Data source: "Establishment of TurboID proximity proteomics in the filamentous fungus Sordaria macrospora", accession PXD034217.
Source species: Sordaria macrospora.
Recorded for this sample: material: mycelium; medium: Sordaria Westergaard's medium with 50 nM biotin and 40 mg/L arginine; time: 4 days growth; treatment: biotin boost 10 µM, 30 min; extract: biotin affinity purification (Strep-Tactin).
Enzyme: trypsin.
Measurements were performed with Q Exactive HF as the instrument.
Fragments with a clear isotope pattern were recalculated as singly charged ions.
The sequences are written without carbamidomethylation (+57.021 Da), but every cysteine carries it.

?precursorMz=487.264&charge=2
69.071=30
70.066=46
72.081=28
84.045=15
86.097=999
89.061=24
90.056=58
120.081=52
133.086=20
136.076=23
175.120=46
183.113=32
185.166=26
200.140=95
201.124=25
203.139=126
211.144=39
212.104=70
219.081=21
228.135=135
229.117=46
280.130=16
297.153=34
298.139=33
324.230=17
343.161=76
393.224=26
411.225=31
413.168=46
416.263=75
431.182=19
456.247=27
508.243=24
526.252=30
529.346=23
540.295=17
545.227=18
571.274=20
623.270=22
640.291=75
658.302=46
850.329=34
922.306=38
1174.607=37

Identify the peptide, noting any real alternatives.
NLDLDSIIA
Est. probability: 0.99

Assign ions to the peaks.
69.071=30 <unknown>
70.066=46 <unknown>
72.081=28 <unknown>
84.045=15 <unknown>
86.097=999 <immonium L/I>
89.061=24 <unknown>
90.056=58 <y1>
120.081=52 <unknown>
133.086=20 <unknown>
136.076=23 <unknown>
175.120=46 <unknown>
183.113=32 <internal SI-18>
185.166=26 <unknown>
200.140=95 <a2>
201.124=25 <internal SI>
203.139=126 <y2>
211.144=39 <unknown>
212.104=70 <unknown>
219.081=21 <unknown>
228.135=135 <b2>
229.117=46 <internal LD>
280.130=16 <unknown>
297.153=34 <unknown>
298.139=33 <unknown>
324.230=17 <unknown>
343.161=76 <b3>
393.224=26 <unknown>
411.225=31 <unknown>
413.168=46 <unknown>
416.263=75 <unknown>
431.182=19 <unknown>
456.247=27 <b4>
508.243=24 <unknown>
526.252=30 <unknown>
529.346=23 <unknown>
540.295=17 <unknown>
545.227=18 <unknown>
571.274=20 <b5>
623.270=22 <unknown>
640.291=75 <b6-18>
658.302=46 <b6>
850.329=34 <unknown>
922.306=38 <unknown>
1174.607=37 <unknown>

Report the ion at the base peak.
The annotation at m/z 86.097 is immonium L/I, which stands for the immonium ion of leucine or isoleucine.